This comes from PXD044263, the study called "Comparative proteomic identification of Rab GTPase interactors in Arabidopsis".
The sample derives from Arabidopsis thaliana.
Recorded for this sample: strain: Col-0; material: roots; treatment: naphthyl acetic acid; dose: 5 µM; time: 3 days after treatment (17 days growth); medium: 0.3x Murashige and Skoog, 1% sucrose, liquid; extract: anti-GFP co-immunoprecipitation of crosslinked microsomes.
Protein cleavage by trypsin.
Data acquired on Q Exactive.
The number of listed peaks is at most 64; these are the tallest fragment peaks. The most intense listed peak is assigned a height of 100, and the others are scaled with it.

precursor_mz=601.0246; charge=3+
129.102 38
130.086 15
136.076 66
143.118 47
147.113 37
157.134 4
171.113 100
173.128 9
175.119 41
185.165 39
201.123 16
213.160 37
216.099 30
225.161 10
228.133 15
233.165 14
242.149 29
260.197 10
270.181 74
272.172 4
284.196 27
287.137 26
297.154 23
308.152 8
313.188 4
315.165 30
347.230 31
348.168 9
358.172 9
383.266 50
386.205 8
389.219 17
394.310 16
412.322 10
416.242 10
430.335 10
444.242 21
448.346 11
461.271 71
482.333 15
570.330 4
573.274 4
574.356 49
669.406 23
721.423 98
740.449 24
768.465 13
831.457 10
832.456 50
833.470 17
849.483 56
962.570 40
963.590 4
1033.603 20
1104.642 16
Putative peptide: VAVLVSQAALQFINSLK
Confidence: almost certain
Formula: C83H141N21O23
Monoisotopic mass: 1800.0509 Da
Precursor mass error: +0.6 ppm
Explained intensity: 80%
Organism: Arabidopsis thaliana
Neutral mass: 1800.052 Da
Order taken from the database: V1-A2, S6-Q7
Annotation: 129.10 = y1-H2O, 130.09 = y1-NH3, 143.12 = a2, 147.11 = y1, 171.11 = b2, 173.13 = internal SL-CO, 185.17 = internal VL-CO, 201.12 = internal SL, 213.16 = internal VL, 216.10 = internal SQ, 228.13 = internal IN, 242.15 = internal LQ, 260.20 = y2, 270.18 = b3, 284.20 = internal AVL, 287.14 = internal SQA, 297.15 = internal VSQ-H2O, 313.19 = internal ALQ, 315.17 = internal VSQ, 347.23 = y3, 358.17 = internal SQAA, 383.27 = b4, 386.21 = internal VSQA, 389.22 = internal LQF, 416.24 = y7-H2O++, 444.24 = y4-NH3, 461.27 = y4, 482.33 = b5, 574.36 = y5, 721.42 = y6, 768.47 = b8, 832.46 = y7-NH3, 849.48 = y7, 962.57 = y8, 1033.60 = y9, 1104.64 = y10